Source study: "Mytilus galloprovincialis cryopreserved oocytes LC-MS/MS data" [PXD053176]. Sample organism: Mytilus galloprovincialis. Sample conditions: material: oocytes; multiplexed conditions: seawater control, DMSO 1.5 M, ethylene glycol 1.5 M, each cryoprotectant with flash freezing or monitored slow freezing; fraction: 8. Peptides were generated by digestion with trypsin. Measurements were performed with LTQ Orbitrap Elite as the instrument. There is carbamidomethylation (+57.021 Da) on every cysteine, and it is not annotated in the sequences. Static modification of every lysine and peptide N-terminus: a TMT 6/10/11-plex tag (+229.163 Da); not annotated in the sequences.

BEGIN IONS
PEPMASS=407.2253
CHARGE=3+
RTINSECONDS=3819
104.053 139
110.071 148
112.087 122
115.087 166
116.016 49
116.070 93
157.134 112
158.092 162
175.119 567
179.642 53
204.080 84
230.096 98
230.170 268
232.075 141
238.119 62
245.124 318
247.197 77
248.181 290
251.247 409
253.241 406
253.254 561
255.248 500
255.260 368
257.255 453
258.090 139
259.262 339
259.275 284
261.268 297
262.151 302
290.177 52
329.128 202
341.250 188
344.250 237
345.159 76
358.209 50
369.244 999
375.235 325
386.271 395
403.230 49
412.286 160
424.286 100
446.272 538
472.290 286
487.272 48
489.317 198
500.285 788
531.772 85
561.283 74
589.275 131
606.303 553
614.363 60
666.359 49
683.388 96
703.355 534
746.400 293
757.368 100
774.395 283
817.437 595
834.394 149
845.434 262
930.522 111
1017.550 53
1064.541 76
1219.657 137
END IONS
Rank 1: RMPCAISR
Certainty: probable, 90%
Alternative assignments: none in contention
Molecular formula: C47[13C]4H91N16[15N]O13S2
Calculated mass: 1218.6528 Da
Mass error: +1.0 ppm
Intensity explained: 49%
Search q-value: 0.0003
Source protein: Vitellogenin domain-containing protein (MGAL_10B076141, A0A8B6HLJ4)
Protein positions: 532-539
Neutral mass: 1218.654 Da
Residues the ladder does not order: none
Peaks accounted for:
104.053: imm. M
112.087: imm. R-NH3
158.092: y1-NH3
175.119: y1
230.170: whole tag
245.124: y2-NH3
262.151: y2
329.128: internal PCA
345.159: internal CAI
358.209: y3-NH3
375.235: y3
386.271: b1
446.272: y4
489.317: a2
500.285: b2-NH3
589.275: y5-NH3
606.303: y5
614.363: b3
703.355: y6
746.400: a4
757.368: b4-NH3
774.395: b4
817.437: a5
834.394: y7
845.434: b5
1219.657: parent